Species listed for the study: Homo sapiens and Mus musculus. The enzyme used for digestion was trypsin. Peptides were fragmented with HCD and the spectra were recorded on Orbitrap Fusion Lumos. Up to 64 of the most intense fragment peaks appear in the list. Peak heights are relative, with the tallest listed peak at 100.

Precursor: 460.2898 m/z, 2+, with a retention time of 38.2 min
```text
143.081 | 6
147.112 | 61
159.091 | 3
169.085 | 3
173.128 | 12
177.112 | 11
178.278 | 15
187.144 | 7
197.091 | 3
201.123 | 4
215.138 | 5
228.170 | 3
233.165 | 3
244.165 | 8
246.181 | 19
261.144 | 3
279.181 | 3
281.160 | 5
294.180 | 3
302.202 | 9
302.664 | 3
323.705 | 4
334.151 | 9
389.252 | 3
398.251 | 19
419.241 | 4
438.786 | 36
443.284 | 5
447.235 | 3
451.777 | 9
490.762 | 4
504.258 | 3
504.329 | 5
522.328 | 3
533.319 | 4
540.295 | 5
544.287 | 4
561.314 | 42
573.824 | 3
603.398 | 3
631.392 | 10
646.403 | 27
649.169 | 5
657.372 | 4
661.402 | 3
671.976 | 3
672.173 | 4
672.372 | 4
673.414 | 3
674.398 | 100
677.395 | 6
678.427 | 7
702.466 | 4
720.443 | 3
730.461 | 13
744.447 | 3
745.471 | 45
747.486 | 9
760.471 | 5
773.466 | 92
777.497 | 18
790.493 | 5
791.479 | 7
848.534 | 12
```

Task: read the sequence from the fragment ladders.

For the precursor at m/z 460.2898 in charge state 2+, the neutral mass is 918.565 Da.

Stepping through the y ions from the C-terminus, beginning from water plus a proton (19.018):
y1 147.112: +128.094 = K
y2 246.181: +99.069 = V
y4 522.328: +276.147 = a gap (could be L/I + Y, in either order)
y5 678.427: +156.099 = R
y6 777.497: +99.070 = V
Intact peptide (MH+) less the final y ion: 142.08 = tentatively A + A

The b ions, taken from the N-terminus, build up from a proton (1.007):
b ion 143.081: +142.074 = tentatively A + A
b ion 398.251: +255.170 = a gap (could be R + V, in either order)
b ion 561.314: +163.063 = Y
b ion 674.398: +113.084 = L/I
b ion 773.466: +99.068 = V
Remainder from the last b ion to MH+ minus water: 128.10 = K

Putting the steps together: [142.074 Da]VRYLVK. This is not a full sequence. I and L are not distinguished.

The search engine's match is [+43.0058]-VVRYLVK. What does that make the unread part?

142.074 Da is [+43.0058]-V, whose residues add up to 142.074.
The whole peptide comes to 918.565 Da, against 918.565 measured.

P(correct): 90%
Identified fragments:
  143.081 b1
  147.112 y1
  228.170 y2-H2O
  246.181 y2
  281.160 b4^2
  389.252 y6^2
  398.251 b3
  419.241 VRY internal
  451.777 precursor-NH3^2
  522.328 y4
  533.319 a4
  544.287 b4-NH3
  561.314 b4
  646.403 a5
  657.372 b5-NH3
  661.402 y5-NH3
  674.398 b5
  678.427 y5
  745.471 a6
  760.471 y6-NH3
  773.466 b6
  777.497 y6